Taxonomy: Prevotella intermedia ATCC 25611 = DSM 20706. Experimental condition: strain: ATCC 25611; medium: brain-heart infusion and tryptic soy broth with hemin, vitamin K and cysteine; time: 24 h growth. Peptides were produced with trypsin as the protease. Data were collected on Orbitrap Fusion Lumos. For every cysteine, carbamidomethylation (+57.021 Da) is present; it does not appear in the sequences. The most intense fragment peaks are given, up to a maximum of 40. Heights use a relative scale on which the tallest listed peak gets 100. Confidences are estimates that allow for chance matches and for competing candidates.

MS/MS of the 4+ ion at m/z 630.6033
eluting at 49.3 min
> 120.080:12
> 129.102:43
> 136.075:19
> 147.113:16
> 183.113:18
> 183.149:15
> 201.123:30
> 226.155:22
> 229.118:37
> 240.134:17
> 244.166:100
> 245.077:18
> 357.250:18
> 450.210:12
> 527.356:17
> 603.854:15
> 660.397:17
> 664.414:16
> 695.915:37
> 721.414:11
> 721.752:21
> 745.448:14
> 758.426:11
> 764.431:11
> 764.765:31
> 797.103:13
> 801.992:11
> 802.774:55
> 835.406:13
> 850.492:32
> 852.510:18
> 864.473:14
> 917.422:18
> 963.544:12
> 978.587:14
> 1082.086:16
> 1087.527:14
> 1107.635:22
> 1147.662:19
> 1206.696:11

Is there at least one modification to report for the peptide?
No, none.

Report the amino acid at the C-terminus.
Lysine [K].

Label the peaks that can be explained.
147.113 y1, 244.166 y2, 357.250 y3, 527.356 y5, 664.414 y6, 850.492 y7, 978.587 y8, 1107.635 y9, 1206.696 y10, 603.854 y10^2+, 660.397 y11^2+, 695.915 y12^2+, 745.448 y13^2+, 801.992 y14^2+, 852.510 y15^2+, 721.414 y19^3+, 764.431 y20^3+, 802.774 y21^3+, 229.118 b2, 917.422 b8, 1082.086 b19^2+, 129.102 y1-18, 226.155 y2-18, 450.210 b8-18^2+, 201.123 a2, 245.077 int. DE, 721.752 y19^3+ isotope

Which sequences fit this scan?
IDESDQKTLVALVEKWHGLLPK
Estimated confidence: confident, 99%

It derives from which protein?
GTPase Era (era, A0A2M8TRX2), residues 121 to 142.